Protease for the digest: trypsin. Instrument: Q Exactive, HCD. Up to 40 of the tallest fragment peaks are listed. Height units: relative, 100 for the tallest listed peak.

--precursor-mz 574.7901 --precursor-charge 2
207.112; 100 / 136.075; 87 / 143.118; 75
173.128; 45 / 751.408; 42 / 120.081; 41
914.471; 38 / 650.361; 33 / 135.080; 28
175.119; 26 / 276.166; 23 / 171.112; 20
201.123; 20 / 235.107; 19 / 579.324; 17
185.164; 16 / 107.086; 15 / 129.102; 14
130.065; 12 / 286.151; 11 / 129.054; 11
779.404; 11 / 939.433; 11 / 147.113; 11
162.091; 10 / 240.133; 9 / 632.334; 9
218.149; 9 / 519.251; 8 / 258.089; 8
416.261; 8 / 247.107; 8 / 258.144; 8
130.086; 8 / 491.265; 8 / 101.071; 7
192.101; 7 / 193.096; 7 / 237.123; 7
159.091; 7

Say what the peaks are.
175.12 y1 +R, 416.26 y3 +LQ, 579.32 y4 +Y, 650.36 y5 +A, 751.41 y6 +T, 914.47 y7 +Y, 235.11 b2 +SF, 286.15 y2-NH3, 207.11 a2, 101.07 immonium Q, 120.08 immonium F, 136.08 immonium Y

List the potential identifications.
SFYTAYLQR [0.99]
Likely co-fragmented peptide: IPC(cam)FLAGDTR, charge 2, m/z 575.29; its peaks: 276.17 y2, 519.25 y5, 632.33 y6, 779.40 y7, 939.43 y8